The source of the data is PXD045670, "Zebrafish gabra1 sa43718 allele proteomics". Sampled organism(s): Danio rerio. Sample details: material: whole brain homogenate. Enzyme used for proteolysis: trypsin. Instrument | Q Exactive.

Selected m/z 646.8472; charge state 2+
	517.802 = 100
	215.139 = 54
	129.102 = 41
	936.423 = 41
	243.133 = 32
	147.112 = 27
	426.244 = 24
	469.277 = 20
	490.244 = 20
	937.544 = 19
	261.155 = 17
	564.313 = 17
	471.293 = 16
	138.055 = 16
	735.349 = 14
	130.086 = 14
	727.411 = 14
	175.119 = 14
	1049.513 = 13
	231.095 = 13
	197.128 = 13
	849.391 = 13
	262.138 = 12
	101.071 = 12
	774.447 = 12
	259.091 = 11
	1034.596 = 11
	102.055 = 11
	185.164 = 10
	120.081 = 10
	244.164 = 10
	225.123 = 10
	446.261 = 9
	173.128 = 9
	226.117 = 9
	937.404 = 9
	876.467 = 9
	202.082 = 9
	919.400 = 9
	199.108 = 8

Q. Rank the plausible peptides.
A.
  EEPPLANAPINK (confident)

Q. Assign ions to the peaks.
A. 147.11 is y1, 261.16 is y2, 471.29 is y4, 727.41 is y7, 937.54 is y9, 469.28 is y9++, 1034.60 is y10, 517.80 is y10++, 259.09 is b2, 129.10 is y1-H2O, 130.09 is y1-NH3, 102.06 is a1, 231.10 is a2, 564.31 is internal PPLANA

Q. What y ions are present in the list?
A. y1, y2, y4, y7, y9 and y10.

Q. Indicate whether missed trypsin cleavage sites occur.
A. The peptide contains none.

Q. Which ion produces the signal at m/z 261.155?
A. The signal at m/z 261.155 corresponds to y2, namely the last 2 residues (NK), charge 1+.